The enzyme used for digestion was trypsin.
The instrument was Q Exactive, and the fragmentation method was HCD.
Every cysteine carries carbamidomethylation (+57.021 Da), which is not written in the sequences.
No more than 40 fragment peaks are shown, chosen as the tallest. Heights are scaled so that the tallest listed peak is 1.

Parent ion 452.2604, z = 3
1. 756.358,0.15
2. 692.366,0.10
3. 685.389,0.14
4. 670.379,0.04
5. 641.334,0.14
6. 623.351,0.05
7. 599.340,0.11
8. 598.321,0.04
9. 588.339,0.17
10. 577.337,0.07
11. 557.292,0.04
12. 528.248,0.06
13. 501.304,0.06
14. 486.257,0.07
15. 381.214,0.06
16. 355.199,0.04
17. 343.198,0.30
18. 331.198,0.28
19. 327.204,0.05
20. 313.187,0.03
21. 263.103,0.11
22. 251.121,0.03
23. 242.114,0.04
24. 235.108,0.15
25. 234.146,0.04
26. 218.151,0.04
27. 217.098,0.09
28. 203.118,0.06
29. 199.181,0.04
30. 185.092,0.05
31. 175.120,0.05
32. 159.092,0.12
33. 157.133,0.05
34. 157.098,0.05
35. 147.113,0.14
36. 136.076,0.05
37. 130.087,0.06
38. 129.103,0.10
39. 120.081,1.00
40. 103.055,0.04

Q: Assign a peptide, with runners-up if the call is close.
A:
  DKELLAPSGLPSK | 0.99

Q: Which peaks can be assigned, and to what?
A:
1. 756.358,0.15 n/a
2. 692.366,0.10 n/a
3. 685.389,0.14 y7
4. 670.379,0.04 b6
5. 641.334,0.14 n/a
6. 623.351,0.05 n/a
7. 599.340,0.11 b5
8. 598.321,0.04 n/a
9. 588.339,0.17 y6
10. 577.337,0.07 n/a
11. 557.292,0.04 n/a
12. 528.248,0.06 n/a
13. 501.304,0.06 y5
14. 486.257,0.07 b4
15. 381.214,0.06 n/a
16. 355.199,0.04 int. PSGL
17. 343.198,0.30 y7^2
18. 331.198,0.28 y3
19. 327.204,0.05 n/a
20. 313.187,0.03 y3-H2O
21. 263.103,0.11 n/a
22. 251.121,0.03 n/a
23. 242.114,0.04 int. PSG
24. 235.108,0.15 n/a
25. 234.146,0.04 y2
26. 218.151,0.04 n/a
27. 217.098,0.09 n/a
28. 203.118,0.06 n/a
29. 199.181,0.04 n/a
30. 185.092,0.05 n/a
31. 175.120,0.05 n/a
32. 159.092,0.12 n/a
33. 157.133,0.05 n/a
34. 157.098,0.05 y3-H2O^2
35. 147.113,0.14 y1
36. 136.076,0.05 n/a
37. 130.087,0.06 y1-NH3
38. 129.103,0.10 y1-H2O
39. 120.081,1.00 n/a
40. 103.055,0.04 n/a

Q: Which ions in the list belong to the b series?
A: b4, b5 and b6.

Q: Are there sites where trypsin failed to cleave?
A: After K2; 1 in total.